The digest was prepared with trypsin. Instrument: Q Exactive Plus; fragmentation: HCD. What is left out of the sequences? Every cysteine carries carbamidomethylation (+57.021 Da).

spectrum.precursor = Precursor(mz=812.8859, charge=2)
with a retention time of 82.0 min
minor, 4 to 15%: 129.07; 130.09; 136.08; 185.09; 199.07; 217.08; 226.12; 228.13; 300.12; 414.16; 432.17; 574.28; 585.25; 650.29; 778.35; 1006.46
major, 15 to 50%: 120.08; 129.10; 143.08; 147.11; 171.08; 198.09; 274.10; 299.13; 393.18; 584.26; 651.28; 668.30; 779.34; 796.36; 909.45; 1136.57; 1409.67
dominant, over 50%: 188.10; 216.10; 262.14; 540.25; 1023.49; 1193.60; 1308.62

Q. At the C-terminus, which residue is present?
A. Lysine, i.e. K.

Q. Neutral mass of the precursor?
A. It is 1623.757 Da, since (m/z − 1.00728) × 2 gives that value.

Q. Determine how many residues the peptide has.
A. Length: 14 residues.

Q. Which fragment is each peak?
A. 216.10: b_2 | 1023.49: y_8 | 188.10: a_2 | 540.25: y_4 | 262.14: y_2 | 1308.62: y_11 | 1193.60: y_10 | 796.36: y_6 | 909.45: y_7 | 668.30: y_5 | 1409.67: y_12 | 393.18: y_3 | 147.11: y_1 | 129.10: y_1-H2O | 779.34: y_6-NH3 | 120.08: immonium F | 651.28: y_5-NH3 | 299.13: b_3-H2O | 1136.57: y_9 | 198.09: b_2-H2O | 274.10: internal-TDG | 584.26: b_6-H2O | 130.09: y_1-NH3 | 1006.46: y_8-NH3 | 585.25: b_6-NH3 | 199.07: b_2-NH3 | 650.29: y_5-H2O | 778.35: y_6-H2O | 217.08: internal-TD | 414.16: b_4-H2O | 300.12: b_3-NH3 | 228.13: internal-LN | 432.17: b_4

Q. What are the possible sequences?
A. NTTDGLNLQQFMDK
Certainty: 0.99

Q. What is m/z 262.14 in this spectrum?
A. Identity of m/z 262.14: y_2 - the last 2 residues (DK), charge 1+.

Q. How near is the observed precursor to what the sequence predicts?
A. Using the theoretical m/z of 812.8854, one obtains an error of +0.6 ppm.

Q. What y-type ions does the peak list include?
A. y1, y2, y3, y4, y5, y6, y7, y8, y9, y10, y11 and y12.